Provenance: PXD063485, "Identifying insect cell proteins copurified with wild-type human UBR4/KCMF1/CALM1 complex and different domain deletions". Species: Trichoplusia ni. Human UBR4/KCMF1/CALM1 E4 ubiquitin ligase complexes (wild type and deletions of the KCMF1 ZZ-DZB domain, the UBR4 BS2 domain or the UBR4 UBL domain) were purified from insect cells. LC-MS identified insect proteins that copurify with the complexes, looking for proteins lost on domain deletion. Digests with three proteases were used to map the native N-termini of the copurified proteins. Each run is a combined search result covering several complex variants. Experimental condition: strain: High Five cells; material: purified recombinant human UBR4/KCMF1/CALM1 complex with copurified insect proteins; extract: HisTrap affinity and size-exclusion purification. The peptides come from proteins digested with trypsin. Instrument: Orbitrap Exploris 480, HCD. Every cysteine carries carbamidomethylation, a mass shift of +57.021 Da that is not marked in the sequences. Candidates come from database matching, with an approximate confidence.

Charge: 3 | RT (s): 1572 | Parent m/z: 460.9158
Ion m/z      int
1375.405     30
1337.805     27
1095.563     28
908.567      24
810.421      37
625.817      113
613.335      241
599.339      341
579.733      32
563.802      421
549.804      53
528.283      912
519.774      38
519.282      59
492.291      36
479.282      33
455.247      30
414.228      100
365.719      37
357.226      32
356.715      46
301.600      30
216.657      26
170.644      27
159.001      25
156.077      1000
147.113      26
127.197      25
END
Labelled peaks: y1 156.08 | b6++ 356.72 | b3 357.23 | b7++ 414.23 | b9-H2O++ 519.28 | b9-NH3++ 519.77 | b9++ 528.28 | b10++ 563.80 | b11++ 613.34 | y11-NH3++ 625.82 | b7-NH3 810.42
Proposed peptide: ISRAQRDIDAVH
Assignment confidence: 0.99
Error: -1.0 ppm | Explained intensity: 78% | Taxon: Trichoplusia ni